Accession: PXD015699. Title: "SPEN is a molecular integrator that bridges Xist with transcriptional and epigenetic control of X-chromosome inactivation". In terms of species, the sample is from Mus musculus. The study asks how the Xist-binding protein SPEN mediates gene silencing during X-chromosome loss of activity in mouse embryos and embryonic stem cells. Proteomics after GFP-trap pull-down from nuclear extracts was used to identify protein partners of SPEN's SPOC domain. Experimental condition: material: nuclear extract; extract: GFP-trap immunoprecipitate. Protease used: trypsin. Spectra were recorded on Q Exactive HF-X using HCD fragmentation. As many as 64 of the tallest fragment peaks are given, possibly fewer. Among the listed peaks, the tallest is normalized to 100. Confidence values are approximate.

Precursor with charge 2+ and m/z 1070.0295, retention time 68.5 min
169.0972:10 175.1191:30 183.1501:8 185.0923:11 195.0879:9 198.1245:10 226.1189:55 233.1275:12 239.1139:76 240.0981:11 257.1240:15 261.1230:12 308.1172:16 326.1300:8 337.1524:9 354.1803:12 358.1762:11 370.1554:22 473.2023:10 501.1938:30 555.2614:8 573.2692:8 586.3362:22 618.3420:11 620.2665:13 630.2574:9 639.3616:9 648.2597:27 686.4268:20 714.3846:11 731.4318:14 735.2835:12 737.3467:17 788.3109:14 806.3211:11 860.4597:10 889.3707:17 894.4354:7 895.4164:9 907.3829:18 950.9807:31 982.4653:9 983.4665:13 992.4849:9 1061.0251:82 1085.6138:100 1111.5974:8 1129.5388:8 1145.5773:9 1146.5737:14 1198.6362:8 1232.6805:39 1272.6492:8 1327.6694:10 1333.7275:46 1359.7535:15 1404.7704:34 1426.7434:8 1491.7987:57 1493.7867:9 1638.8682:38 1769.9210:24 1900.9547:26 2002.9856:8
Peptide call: HTMMFSATFPKEIQMLAR
Estimated probability: 0.99
Not ruled out: n/a
Elemental formula: C95H151N25O25S3
Precursor mass error: -1.4 ppm
Explained intensity: 65%
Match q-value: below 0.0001
Observed mass: 2138.044 Da
Stretches of unproven order: H1-T2, P10-K11, Q14-A17
Ions assigned:
- 175.1191: y1
- 239.1139: b2
- 370.1554: b3
- 473.2023: a4
- 501.1938: b4
- 618.3420: y5
- 620.2665: a5
- 630.2574: b5-H2O
- 648.2597: b5
- 714.3846: y6-NH3
- 731.4318: y6
- 735.2835: b6
- 788.3109: b7-H2O
- 806.3211: b7
- 860.4597: y7
- 889.3707: b8-H2O
- 907.3829: b8
- 950.9807: y16++
- 992.4849: y17-H2O++
- 1061.0251: precursor-H2O++
- 1085.6138: y9
- 1232.6805: y10
- 1333.7275: y11
- 1404.7704: y12
- 1491.7987: y13
- 1638.8682: y14
- 1769.9210: y15
- 1900.9547: y16